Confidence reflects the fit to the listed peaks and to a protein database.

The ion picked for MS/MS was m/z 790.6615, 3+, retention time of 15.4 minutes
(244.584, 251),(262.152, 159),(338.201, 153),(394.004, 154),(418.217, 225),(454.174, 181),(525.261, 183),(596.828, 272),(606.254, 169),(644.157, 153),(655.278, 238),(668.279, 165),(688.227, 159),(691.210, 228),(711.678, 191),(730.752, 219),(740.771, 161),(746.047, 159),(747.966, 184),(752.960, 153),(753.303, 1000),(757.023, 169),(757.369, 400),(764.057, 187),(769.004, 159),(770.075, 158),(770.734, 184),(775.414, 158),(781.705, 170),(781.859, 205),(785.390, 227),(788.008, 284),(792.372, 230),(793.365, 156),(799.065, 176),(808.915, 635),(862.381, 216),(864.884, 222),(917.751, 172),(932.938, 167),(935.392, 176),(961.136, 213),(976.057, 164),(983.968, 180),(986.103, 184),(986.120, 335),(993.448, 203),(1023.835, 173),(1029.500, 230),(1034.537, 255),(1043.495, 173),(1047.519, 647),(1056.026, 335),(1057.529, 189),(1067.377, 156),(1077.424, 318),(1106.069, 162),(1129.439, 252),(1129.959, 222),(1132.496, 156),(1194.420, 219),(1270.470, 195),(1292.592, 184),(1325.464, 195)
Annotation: 338.20 y6++; 418.22 y7++ +C[Carbamidomethyl]; 1047.52 y9 +PD; 1194.42 b10; 1029.50 y9-H2O
Leading candidate: IPGTC[Carbamidomethyl]C[Carbamidomethyl]DTC[Carbamidomethyl]EEPDC[Carbamidomethyl]KDITAK, about even, 60%; something unlisted, about even, 40%

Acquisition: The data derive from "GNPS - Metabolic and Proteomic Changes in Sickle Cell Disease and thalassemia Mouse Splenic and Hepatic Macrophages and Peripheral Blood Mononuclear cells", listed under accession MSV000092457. Organism of origin: Mus musculus. Sample details: material: spleen macrophages; health: beta-thalassemia; genotype: Hbbth3/+ (heterozygous beta1/beta2 globin deletion). Proteins were subjected to digestion with trypsin. Instrument = timsTOF Pro 2.